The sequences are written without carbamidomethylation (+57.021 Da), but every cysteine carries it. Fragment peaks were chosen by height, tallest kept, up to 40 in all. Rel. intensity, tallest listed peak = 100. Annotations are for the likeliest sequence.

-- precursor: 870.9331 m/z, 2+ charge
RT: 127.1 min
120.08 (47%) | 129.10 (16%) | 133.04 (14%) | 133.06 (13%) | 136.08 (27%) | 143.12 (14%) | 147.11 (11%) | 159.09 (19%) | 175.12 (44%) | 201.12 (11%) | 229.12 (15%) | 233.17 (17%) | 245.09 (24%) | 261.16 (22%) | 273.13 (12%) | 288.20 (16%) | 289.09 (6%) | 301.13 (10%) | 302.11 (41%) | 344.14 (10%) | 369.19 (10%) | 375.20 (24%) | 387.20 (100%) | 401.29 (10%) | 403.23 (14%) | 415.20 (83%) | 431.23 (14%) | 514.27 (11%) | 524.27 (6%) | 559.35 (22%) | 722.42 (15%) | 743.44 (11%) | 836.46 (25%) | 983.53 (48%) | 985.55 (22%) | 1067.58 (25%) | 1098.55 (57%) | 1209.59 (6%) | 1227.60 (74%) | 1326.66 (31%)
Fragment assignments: immonium F 120.08; immonium Y 136.08; y1 175.12; internal-VE-CO 201.12; internal-VE 229.12; b2 245.09; y2 288.20; b3 302.11; internal-VED 344.14; a4 387.20; y3 401.29; b4 415.20; b5 514.27; y5 559.35; y6 722.42; y7 836.46; y8 983.53; y9 1098.55; y10-H2O 1209.59; y10 1227.60; y11 1326.66
ID: FN[-17.0265]GIVEDFNYGTLLR 75%
Observed mass: 1739.852 Da

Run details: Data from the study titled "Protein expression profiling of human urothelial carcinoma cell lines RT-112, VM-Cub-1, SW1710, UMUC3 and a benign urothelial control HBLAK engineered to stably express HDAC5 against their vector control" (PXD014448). This one is from Homo sapiens. Conditions of this sample: strain: UM-UC-3; material: cultured cells; genotype: empty vector control; health: urothelial carcinoma; medium: DMEM GlutaMAX with 10% fetal calf serum. The enzyme used for digestion was trypsin. Measured on Q Exactive (HCD).